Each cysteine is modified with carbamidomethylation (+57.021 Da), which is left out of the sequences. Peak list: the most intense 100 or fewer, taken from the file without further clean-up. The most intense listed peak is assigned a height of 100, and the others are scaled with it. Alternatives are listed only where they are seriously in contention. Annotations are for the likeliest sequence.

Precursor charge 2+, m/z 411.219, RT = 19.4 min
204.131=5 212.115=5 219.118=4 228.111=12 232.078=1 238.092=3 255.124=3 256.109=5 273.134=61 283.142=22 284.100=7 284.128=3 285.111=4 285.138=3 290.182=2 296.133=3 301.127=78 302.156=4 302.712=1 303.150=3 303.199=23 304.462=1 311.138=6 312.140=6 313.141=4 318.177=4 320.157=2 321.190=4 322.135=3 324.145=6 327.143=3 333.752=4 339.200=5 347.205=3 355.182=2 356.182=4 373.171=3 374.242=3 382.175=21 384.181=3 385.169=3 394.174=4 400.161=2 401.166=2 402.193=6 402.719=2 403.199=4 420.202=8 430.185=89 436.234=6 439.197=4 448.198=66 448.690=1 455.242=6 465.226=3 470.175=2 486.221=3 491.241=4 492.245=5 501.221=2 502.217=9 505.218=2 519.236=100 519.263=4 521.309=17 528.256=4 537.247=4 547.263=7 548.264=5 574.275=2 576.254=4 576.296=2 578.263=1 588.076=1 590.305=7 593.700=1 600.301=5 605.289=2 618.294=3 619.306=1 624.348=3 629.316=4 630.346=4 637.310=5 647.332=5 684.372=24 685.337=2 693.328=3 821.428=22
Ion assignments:
* 204.131 = y2 +GK
* 303.199 = y3 +V
* 374.242 = y4 +A
* 521.309 = y5 +F
* 684.372 = y6 +Y
* 301.127 = b2 +HY
* 448.198 = b3 +F
* 519.236 = b4 +A
* 618.294 = b5 +V
* 430.185 = b3-18
* 501.221 = b4-18
* 600.301 = b5-18
* 273.134 = a2
* 420.202 = a3
* 491.241 = a4
* 590.305 = a5
* 821.428 = p
* 283.142 = internal-YF-28
* 311.138 = internal-YF
* 382.175 = internal-YFA
Shortlist: {"HYFAVGK": "99%"}
Mods: none; Monoisotopic mass: 820.4232 Da; Bond coverage: 5 of 6; Protein match: Uncharacterized protein (CCNA_00712, A0A0H3C642); Neutral mass: 820.423 Da; Residues whose order the peaks leave open: G6-K7

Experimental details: The sample under study is from Caulobacter vibrioides NA1000. Recorded for this sample: strain: NA1000; material: whole cells. The digest was prepared with trypsin. Acquisition instrument: timsTOF Pro.